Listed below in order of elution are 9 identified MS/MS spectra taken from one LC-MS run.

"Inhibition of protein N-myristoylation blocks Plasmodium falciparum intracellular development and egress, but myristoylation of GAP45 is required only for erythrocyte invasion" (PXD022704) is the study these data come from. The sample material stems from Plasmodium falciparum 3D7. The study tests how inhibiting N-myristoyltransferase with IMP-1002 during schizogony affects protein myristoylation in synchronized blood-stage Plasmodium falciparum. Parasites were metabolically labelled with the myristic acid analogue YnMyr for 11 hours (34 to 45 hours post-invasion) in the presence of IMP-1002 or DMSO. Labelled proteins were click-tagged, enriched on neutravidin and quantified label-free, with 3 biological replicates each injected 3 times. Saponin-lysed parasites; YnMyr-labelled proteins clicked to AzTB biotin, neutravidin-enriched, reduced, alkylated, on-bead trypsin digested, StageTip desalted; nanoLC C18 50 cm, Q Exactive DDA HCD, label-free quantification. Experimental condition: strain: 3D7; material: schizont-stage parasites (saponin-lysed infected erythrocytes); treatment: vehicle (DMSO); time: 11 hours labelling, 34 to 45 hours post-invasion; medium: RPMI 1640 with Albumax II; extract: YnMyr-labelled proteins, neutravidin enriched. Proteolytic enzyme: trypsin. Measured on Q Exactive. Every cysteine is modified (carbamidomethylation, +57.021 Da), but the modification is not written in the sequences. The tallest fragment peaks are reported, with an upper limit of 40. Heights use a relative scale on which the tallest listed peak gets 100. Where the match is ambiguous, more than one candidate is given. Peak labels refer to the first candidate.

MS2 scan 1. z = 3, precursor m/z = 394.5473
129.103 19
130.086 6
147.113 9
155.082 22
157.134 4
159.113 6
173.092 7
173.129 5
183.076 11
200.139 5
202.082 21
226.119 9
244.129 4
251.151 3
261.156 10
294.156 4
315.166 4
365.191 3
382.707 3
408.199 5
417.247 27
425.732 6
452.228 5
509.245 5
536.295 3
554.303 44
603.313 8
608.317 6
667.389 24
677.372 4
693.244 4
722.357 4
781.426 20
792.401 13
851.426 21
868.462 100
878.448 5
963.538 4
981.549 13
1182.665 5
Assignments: 129.10 -> y1-H2O, 130.09 -> y1-NH3, 147.11 -> y1, 173.09 -> a2, 183.08 -> b2-H2O, 202.08 -> int. SN, 244.13 -> y2-NH3, 251.15 -> int. LH, 261.16 -> y2, 294.16 -> int. HGV, 315.17 -> int. LSN, 365.19 -> int. NLH, 382.71 -> y7-NH3++, 408.20 -> int. HGVN, 417.25 -> y4, 425.73 -> y8-H2O++, 452.23 -> int. SNLH, 554.30 -> y5, 667.39 -> y6, 781.43 -> y7, 868.46 -> y8, 963.54 -> y9-H2O, 981.55 -> y9
Match: EALSNLHGVNK (99%)

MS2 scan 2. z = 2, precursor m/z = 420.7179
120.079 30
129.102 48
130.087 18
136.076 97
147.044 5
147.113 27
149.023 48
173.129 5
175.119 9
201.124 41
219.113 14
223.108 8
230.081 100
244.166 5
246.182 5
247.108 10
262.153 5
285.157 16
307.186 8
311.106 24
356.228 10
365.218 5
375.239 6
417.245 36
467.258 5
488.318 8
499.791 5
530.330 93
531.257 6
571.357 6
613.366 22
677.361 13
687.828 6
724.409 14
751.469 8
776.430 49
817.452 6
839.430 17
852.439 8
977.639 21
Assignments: 129.10 -> y1-H2O, 130.09 -> y1-NH3, 136.08 -> imm(Y), 147.11 -> y1, 246.18 -> y2, 247.11 -> b2-CH4SO, 285.16 -> int. IGN, 311.11 -> b2, 417.25 -> y4, 530.33 -> y5, 531.26 -> b5-CH4SO, 613.37 -> y6-CH4SO, 677.36 -> y6
Match: YM(+15.99)IGNVK (99%)

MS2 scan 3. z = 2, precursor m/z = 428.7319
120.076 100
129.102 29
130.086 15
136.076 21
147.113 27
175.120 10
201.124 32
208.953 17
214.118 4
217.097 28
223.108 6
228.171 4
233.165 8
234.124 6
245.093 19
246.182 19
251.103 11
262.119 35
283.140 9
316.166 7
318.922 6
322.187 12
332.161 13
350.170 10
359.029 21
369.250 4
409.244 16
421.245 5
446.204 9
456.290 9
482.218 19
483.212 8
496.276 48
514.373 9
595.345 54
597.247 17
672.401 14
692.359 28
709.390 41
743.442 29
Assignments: 129.10 -> y1-H2O, 130.09 -> y1-NH3, 136.08 -> imm(Y), 147.11 -> y1, 214.12 -> int. NV, 223.11 -> int. SY-CO, 228.17 -> y2-H2O, 234.12 -> a2, 245.09 -> b2-NH3, 246.18 -> y2, 251.10 -> int. SY, 262.12 -> b2, 332.16 -> int. VSY-H2O, 350.17 -> int. VSY, 409.24 -> y3, 496.28 -> y4, 595.35 -> y5, 692.36 -> y6-NH3, 709.39 -> y6
Match: FNVSYVK (99%)

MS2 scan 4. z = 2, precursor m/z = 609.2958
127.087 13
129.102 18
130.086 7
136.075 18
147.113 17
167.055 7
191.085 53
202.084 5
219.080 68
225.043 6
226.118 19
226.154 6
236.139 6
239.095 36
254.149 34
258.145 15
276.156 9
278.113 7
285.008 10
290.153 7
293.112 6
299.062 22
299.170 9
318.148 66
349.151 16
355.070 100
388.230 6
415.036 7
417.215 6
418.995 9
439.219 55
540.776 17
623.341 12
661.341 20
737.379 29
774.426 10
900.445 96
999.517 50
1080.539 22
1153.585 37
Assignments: 129.10 -> y1-H2O, 130.09 -> y1-NH3, 136.08 -> imm(Y), 147.11 -> y1, 191.09 -> a2, 219.08 -> b2, 254.15 -> b3-CH4SO, 258.15 -> y2-H2O, 276.16 -> y2, 278.11 -> int. YN, 290.15 -> a3, 293.11 -> int. YE, 299.17 -> int. NAL, 318.15 -> b3, 349.15 -> int. YNA, 417.22 -> b4-CH4SO, 439.22 -> y3, 623.34 -> y5, 737.38 -> y6, 900.45 -> y7, 999.52 -> y8
Match: M(+15.99)AVYNALYEK (99%)

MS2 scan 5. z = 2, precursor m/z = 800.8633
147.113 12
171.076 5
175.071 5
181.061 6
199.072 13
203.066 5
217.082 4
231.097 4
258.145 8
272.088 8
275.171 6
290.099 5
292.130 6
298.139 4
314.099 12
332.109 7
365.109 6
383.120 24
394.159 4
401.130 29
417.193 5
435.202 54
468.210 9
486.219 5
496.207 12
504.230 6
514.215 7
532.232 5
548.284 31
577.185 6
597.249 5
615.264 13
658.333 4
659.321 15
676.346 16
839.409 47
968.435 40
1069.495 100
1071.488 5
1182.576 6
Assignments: 147.11 -> y1, 175.07 -> int. SD-CO, 199.07 -> b2-H2O, 203.07 -> int. SD, 217.08 -> b2, 231.10 -> int. TE, 258.15 -> y2-NH3, 272.09 -> int. SDS-H2O, 275.17 -> y2, 290.10 -> int. SDS, 292.13 -> int. YQ, 314.10 -> b3-H2O, 332.11 -> b3, 394.16 -> int. TEY, 401.13 -> b4-H2O, 417.19 -> y3-H2O, 435.20 -> y3, 504.23 -> a5, 514.22 -> b5-H2O, 532.23 -> b5, 548.28 -> y4, 615.26 -> b6-H2O, 659.32 -> y5-NH3, 676.35 -> y5, 839.41 -> y6, 968.44 -> y7, 1069.50 -> y8, 1182.58 -> y9
Match: ESDSLTEYQLCQK (99%)

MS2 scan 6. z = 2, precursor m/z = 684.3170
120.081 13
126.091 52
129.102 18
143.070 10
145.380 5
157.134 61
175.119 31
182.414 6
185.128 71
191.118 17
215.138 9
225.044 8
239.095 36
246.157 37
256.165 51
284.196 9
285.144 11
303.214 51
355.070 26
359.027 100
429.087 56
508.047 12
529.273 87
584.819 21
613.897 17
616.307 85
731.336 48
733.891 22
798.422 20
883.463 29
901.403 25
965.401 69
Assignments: 120.08 -> imm(F), 157.13 -> a2, 175.12 -> y1, 185.13 -> b2, 246.16 -> y2, 256.17 -> b3, 529.27 -> y5, 616.31 -> y6, 731.34 -> y7, 901.40 -> y9-CH4SO, 965.40 -> y9
Match: AIAFSM(+15.99)DSPGEAR (99%)

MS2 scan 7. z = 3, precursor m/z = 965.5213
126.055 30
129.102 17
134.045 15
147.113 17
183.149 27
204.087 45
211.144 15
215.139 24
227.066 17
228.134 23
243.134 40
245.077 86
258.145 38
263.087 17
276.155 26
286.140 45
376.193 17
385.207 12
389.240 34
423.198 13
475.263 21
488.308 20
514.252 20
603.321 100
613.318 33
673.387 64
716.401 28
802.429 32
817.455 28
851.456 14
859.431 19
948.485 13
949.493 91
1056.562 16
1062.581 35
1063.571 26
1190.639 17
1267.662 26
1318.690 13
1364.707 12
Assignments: 129.10 -> y1-H2O, 147.11 -> y1, 183.15 -> int. PI-CO, 211.14 -> int. PI, 215.14 -> int. IE-CO, 228.13 -> int. VQ, 243.13 -> int. IE, 258.15 -> a3, 276.16 -> y2, 286.14 -> b3, 385.21 -> b4, 389.24 -> y3, 488.31 -> y4, 514.25 -> b5, 613.32 -> b6, 673.39 -> y6, 802.43 -> y7, 949.49 -> y8, 1056.56 -> b10, 1062.58 -> y9, 1190.64 -> y10, 1267.66 -> b12, 1318.69 -> y11, 1364.71 -> b13
Match: GDLVEVIKDSPNPIVQQLFEGQVIEK (99%)

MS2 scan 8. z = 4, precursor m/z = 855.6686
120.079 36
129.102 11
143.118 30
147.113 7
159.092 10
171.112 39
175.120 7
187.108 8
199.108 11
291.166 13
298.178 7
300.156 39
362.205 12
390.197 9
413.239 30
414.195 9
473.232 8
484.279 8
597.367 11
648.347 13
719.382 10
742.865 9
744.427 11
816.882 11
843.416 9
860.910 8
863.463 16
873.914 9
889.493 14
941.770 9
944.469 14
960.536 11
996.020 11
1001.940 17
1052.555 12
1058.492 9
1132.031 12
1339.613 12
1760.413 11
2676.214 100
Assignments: 120.08 -> imm(F), 129.10 -> y1-H2O, 143.12 -> a2, 147.11 -> y1, 171.11 -> b2, 199.11 -> int. PT, 300.16 -> b3, 390.20 -> y3, 413.24 -> b4, 597.37 -> b6, 744.43 -> b7, 941.77 -> y23+++, 1001.94 -> y16++, 1058.49 -> y17++, 1132.03 -> y18++, 2676.21 -> y22
Match: GLEILAFPTSQFLNQEFDNTKDICTFNEK (90%)

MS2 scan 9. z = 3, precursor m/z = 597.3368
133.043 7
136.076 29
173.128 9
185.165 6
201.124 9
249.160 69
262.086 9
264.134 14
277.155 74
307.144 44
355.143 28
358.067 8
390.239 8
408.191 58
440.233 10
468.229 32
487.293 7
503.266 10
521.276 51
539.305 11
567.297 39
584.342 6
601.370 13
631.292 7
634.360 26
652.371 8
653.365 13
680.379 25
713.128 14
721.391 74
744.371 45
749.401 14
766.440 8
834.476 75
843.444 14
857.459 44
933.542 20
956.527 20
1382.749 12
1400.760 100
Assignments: 133.04 -> imm(C(cam)), 136.08 -> imm(Y), 173.13 -> int. LS-CO, 201.12 -> int. LS, 249.16 -> a2, 262.09 -> int. TC, 277.16 -> b2, 307.14 -> y2, 355.14 -> int. PPC, 390.24 -> b3, 408.19 -> y3, 468.23 -> int. IPPC, 487.29 -> b4, 503.27 -> y4-H2O, 521.28 -> y4, 567.30 -> int. PPCLV, 584.34 -> b5, 634.36 -> y5, 680.38 -> int. PPCLVL, 721.39 -> y6, 744.37 -> b6, 834.48 -> y7, 857.46 -> b7, 933.54 -> y8, 956.53 -> b8, 1382.75 -> y12-H2O, 1400.76 -> y12
Match: YLIPPCLVLSLLTCK (99%)